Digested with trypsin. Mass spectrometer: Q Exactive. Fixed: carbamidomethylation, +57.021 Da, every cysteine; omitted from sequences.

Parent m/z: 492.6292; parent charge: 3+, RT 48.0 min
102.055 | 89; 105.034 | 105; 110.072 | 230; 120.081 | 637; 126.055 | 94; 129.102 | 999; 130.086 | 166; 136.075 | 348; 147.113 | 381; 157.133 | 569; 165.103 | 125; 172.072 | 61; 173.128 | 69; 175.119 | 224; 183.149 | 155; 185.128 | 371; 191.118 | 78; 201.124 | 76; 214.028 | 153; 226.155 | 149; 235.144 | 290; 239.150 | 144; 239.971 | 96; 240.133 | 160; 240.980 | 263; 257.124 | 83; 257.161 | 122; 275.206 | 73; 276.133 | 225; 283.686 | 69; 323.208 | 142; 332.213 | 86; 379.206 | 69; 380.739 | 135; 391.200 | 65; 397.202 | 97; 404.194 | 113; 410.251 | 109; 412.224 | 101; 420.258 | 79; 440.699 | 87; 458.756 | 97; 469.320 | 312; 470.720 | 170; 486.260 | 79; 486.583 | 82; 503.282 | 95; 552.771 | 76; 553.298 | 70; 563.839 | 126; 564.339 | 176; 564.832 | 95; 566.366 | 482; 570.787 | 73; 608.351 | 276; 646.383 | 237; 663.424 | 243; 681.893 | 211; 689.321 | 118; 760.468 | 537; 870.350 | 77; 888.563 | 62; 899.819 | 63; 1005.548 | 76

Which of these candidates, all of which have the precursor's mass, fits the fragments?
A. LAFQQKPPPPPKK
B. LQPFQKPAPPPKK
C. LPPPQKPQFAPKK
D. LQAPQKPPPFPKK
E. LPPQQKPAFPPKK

Choose A, LAFQQKPPPPPKK.

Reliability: confident, 99%
Identified fragments:
147.11,y1 +K
275.21,y2 +K
469.32,y4 +PP
566.37,y5 +P
283.69,y5^2
663.42,y6 +P
332.21,y6^2
760.47,y7 +P
380.74,y7^2
888.56,y8 +K
646.38,y11^2 +FQQ
681.89,y12^2 +A
185.13,b2 +LA
129.10,y1-H2O
130.09,y1-NH3
564.34,y10-NH3^2
157.13,a2
226.16,internal-KP
257.12,internal-QQ
257.16,internal-QK
276.13,internal-FQ
323.21,internal-KPP
404.19,internal-FQQ
420.26,internal-KPPP
120.08,imm. F